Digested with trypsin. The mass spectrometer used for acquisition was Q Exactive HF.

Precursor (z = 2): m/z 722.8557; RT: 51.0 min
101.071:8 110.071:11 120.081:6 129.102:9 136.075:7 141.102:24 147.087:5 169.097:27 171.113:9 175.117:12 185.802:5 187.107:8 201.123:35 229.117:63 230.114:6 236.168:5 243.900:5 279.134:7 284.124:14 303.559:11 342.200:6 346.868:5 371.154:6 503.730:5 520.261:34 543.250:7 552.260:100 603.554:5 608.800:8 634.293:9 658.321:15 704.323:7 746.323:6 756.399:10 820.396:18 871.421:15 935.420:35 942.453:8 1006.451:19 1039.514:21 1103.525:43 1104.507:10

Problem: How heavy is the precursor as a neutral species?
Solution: That works out to 1443.697 Da: (m/z − 1.00728) × 2.

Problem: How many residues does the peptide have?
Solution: Number of residues: 13.

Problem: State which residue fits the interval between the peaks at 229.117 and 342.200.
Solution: The distance between the peaks is 113.083, which fits the residue mass of leucine or isoleucine (L/I), 113.084.

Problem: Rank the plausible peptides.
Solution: DLLPAN(deam)SVNPM(ox)TR [95%]

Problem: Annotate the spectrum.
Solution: y1 = 175.117, y4 = 520.261, y5 = 634.293, y7 = 820.396, y8 = 935.420, y9 = 1006.451, y9++ = 503.730, y10 = 1103.525, y10++ = 552.260, y11++ = 608.800, b2 = 229.117, b3 = 342.200, y7-CH4SO = 756.399, y8-CH4SO = 871.421, y9-CH4SO = 942.453, y10-CH4SO = 1039.514, y10-H2O++ = 543.250, a2 = 201.123, int. PA-CO = 141.102, int. PA = 169.097, int. SV = 187.107, int. PAN(deam) = 284.124, int. PAN(deam)S = 371.154

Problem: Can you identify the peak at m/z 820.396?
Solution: You are looking at y7 at m/z 820.396, which corresponds to the last 7 residues (SVNPMTR), charge 1+.

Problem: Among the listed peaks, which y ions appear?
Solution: y1, y4, y5, y7, y8, y9, y10 and y11.

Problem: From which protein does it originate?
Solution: Serpin B6 (SERPINB6, O02739), residues 149 to 161 (other genes whose proteins hold it: 2).

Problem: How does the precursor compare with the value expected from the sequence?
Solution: The calculated value is m/z 722.8587, and the resulting error is -4.1 ppm.